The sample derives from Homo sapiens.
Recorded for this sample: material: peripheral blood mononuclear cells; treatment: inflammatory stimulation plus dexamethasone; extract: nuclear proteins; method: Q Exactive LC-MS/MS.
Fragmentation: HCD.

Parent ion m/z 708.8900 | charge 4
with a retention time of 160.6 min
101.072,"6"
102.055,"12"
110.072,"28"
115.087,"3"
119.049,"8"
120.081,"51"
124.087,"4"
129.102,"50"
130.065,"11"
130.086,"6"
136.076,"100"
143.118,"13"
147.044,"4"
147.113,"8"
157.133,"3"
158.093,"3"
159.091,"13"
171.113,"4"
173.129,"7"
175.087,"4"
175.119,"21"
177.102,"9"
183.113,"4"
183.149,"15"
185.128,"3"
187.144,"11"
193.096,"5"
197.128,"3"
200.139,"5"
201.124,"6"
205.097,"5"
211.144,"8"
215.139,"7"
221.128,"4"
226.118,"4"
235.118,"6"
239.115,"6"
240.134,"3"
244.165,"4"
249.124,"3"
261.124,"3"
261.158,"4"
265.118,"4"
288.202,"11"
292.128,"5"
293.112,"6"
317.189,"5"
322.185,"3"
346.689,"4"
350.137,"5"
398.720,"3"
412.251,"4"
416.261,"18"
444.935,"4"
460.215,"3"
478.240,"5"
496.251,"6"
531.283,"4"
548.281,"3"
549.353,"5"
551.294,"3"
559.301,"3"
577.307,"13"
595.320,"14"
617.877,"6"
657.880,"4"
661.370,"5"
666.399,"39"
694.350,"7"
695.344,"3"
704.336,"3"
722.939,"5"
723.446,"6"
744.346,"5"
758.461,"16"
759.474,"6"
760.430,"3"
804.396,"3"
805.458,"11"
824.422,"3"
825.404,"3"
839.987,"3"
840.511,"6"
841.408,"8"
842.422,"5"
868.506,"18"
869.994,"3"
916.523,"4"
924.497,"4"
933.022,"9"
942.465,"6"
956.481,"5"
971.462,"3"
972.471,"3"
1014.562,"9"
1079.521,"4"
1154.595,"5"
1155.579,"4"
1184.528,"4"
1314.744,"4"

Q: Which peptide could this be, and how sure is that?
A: GVTHTVPIYEGYALPHAILRLDLAGR, probability 90%

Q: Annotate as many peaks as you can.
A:
imm E	102.055
imm H	110.072
a2	129.102
imm Y	136.076
int(AL-CO)	157.133
y1-NH3	158.093
int(VT-CO)	173.129
y1	175.119
int(VT-H2O)	183.113
int(PI-CO)	183.149
int(AL)	185.128
int(VP)	197.128
int(VT)	201.124
int(PI)	211.144
int(PH)	235.118
int(TH)	239.115
b3-H2O	240.134
int(YE-CO)	265.118
int(GYA)	292.128
int(YE)	293.112
int(HAI)	322.185
b7²⁺	346.689
int(YEG)	350.137
y11³⁺	412.251
y4	416.261
b5-H2O	478.240
b5	496.251
y5	531.283
y10²⁺	549.353
b6-H2O	577.307
b6	595.320
y11²⁺	617.877
y12-NH3²⁺	657.880
y12²⁺	666.399
y13²⁺	722.939
y13²⁺ M+1	723.446
y14²⁺	758.461
b8	805.458
y15²⁺	839.987
y16²⁺	868.506
y17-NH3²⁺	924.497
y17²⁺	933.022
y18²⁺	1014.562
b11	1154.595

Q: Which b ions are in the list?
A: b5, b6, b7, b8 and b11.